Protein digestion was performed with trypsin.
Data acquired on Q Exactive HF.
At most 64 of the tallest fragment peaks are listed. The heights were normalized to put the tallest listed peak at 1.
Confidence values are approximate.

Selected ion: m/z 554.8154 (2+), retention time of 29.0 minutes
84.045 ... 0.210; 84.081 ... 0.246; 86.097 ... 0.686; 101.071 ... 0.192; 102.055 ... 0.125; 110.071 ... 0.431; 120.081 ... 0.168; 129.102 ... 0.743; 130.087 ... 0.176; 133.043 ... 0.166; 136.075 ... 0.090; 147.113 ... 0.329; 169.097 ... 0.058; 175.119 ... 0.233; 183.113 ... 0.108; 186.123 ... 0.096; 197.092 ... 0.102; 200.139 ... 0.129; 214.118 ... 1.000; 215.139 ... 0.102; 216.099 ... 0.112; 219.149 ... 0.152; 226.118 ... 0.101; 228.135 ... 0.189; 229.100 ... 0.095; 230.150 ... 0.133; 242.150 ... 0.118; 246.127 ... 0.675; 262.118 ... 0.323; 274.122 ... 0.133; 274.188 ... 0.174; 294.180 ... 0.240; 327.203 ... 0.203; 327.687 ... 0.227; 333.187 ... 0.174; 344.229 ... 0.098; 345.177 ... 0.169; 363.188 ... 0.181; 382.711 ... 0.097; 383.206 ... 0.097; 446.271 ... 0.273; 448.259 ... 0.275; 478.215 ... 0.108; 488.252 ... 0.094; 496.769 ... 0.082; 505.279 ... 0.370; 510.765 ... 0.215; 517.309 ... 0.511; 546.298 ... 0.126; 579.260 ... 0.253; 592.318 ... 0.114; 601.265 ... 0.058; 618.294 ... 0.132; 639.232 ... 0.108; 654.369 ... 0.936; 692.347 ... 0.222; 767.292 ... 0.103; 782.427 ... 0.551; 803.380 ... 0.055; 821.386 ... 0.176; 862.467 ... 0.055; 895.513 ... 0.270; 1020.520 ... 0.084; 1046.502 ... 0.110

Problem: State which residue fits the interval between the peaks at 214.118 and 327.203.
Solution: The match is leucine or isoleucine (L/I): gap 113.085, residue mass 113.084.

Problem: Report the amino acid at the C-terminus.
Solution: R (arginine).

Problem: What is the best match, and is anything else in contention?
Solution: VNLQHALGTR
Conf.: 99%

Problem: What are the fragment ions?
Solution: 84.045 is imm Q-NH3, 86.097 is imm L/I, 101.071 is imm Q, 110.071 is imm H, 175.119 is y_1+, 186.123 is a_2+, 197.092 is b_2-NH3+, 200.139 is NL-CO internal, 214.118 is b_2+, 228.135 is NL internal, 242.150 is LQ internal, 327.203 is b_3+, 327.687 is y_6++, 333.187 is y_3+, 382.711 is y_7-H2O++, 383.206 is y_7-NH3++, 446.271 is y_4+, 448.259 is y_8++, 496.769 is y_9-NH3++, 505.279 is y_9++, 517.309 is y_5+, 546.298 is parent-NH3++, 592.318 is b_5+, 654.369 is y_6+, 782.427 is y_7+, 895.513 is y_8+
Probable second peptide in the scan: C(cam)LTKDPQELTDSEK, charge 3, m/z 555.27; its peaks: 147.113 is y_1+, 274.122 is b_2+, 363.188 is y_3+, 478.215 is y_4+, 579.260 is y_5+, 618.294 is b_5+, 692.347 is y_6+, 821.386 is y_7+, 1046.502 is y_9+